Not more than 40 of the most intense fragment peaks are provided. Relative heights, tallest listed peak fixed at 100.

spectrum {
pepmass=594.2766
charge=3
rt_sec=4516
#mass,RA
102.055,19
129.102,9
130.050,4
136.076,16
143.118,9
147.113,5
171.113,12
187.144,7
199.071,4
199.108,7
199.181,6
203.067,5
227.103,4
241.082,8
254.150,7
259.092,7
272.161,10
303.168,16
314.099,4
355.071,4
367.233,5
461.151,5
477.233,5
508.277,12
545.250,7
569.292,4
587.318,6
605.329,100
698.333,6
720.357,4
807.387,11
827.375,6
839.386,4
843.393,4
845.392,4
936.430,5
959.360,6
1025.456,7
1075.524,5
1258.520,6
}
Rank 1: VATLN(+0.98)SEEESDPPTYK
Confidence: near certain, 99%
Could also be: none close
Mods: deamidation on N5
Chemical formula: C76H117N17O32
Source protein: Vigilin (HDLBP, Q00341)
Taxon: Homo sapiens
Measured neutral mass: 1779.808 Da
Residues the ladder does not order: V1-A2, L4-E8, P13-Y15
Fragment matches:
102.055 E immonium
129.102 y1-18
136.076 Y immonium
143.118 a2
147.113 y1
171.113 b2
199.108 internal PT
203.067 internal N(+0.98)S
241.082 internal EE-18
254.150 b3-18
259.092 internal EE
272.161 b3
303.168 y5^2+
367.233 b4-18
461.151 internal N(+0.98)SEE
508.277 y4
569.292 b6-18
587.318 y5-18
605.329 y5
698.333 b7-18
720.357 y6
807.387 y7
827.375 b8-18
845.392 b8
936.430 y8

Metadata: The sample originates from Homo sapiens. Recorded for this sample: material: prostate tissue, FFPE radical prostatectomy; extract: whole cell protein extract, FASP digest; method: super-SILAC spike-in, SAX fractionation, Q Exactive. The digest was prepared with trypsin. Fragmentation used: HCD.